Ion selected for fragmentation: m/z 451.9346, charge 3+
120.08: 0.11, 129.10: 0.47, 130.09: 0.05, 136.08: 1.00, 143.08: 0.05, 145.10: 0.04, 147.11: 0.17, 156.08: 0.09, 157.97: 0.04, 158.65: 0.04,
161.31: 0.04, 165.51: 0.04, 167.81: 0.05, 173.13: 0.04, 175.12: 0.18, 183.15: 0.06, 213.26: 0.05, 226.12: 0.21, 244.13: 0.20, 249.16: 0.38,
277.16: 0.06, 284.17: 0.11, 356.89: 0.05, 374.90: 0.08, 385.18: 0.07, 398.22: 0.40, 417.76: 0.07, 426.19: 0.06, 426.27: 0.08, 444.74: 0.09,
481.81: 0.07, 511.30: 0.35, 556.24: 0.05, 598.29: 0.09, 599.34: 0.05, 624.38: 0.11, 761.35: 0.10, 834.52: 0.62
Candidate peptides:
1) YIDKPLLIGGHK [0.99]
Modifications: none
Chemical formula: C64H104N16O16
Theoretical neutral mass: 1352.7816 Da
Error: +0.3 ppm
Intensity explained: 70%
Observed mass: 1352.782 Da
Explained peaks:
120.08: 0.11 = ?, 129.10: 0.47 = y1-H2O, 130.09: 0.05 = y1-NH3, 136.08: 1.00 = imm. Y, 143.08: 0.05 = ?, 145.10: 0.04 = ?, 147.11: 0.17 = y1, 156.08: 0.09 = ?, 157.97: 0.04 = ?, 158.65: 0.04 = ?,
161.31: 0.04 = ?, 165.51: 0.04 = ?, 167.81: 0.05 = ?, 173.13: 0.04 = ?, 175.12: 0.18 = ?, 183.15: 0.06 = ?, 213.26: 0.05 = ?, 226.12: 0.21 = ?, 244.13: 0.20 = int. DK, 249.16: 0.38 = a2,
277.16: 0.06 = b2, 284.17: 0.11 = y2, 356.89: 0.05 = ?, 374.90: 0.08 = ?, 385.18: 0.07 = ?, 398.22: 0.40 = y4, 417.76: 0.07 = y8^2, 426.19: 0.06 = ?, 426.27: 0.08 = ?, 444.74: 0.09 = ?,
481.81: 0.07 = y9^2, 511.30: 0.35 = y5, 556.24: 0.05 = ?, 598.29: 0.09 = ?, 599.34: 0.05 = ?, 624.38: 0.11 = y6, 761.35: 0.10 = ?, 834.52: 0.62 = y8

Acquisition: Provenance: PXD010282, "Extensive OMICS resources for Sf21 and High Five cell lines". The study's record names Spodoptera frugiperda and Trichoplusia ni. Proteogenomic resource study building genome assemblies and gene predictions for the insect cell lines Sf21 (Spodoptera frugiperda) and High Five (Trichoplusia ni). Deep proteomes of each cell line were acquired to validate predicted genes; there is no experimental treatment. Enzyme: trypsin. The peak lists were processed by MaxQuant, which moves fragments of known charge to their 1+ m/z.